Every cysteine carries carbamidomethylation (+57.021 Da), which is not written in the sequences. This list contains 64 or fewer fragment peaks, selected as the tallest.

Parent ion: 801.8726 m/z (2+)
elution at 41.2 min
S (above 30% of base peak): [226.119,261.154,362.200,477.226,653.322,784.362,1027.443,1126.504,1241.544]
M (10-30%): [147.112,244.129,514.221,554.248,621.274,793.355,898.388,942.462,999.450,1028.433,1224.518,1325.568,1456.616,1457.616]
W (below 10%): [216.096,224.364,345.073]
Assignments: y1 = 147.112, internal-TN = 216.096, y2-NH3 = 244.129, y2 = 261.154, y3 = 362.200, y4 = 477.226, b8(2+) = 514.221, b4 = 554.248, b10(2+) = 621.274, b5 = 653.322, b6 = 784.362, parent-NH3(2+) = 793.355, b7 = 898.388, a8 = 999.450, b8 = 1027.443, b9 = 1126.504, b10-NH3 = 1224.518, b10 = 1241.544, b11-NH3 = 1325.568, b12 = 1456.616, b12 M+1 = 1457.616
Possible identities:
1. MREHVMNEVDTNK (confidence 98%)
Intensity explained: 88%; Cleavages seen: 9 of 12; Observed mass: 1601.731 Da; Residues the ladder does not order: M1-H4

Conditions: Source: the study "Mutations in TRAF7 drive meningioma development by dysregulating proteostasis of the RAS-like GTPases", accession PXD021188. This sample is of Homo sapiens origin. Sample conditions: material: primary meningeal cells; extract: tryptic digest, total proteome. The digestion used trypsin. MS used: Q Exactive HF.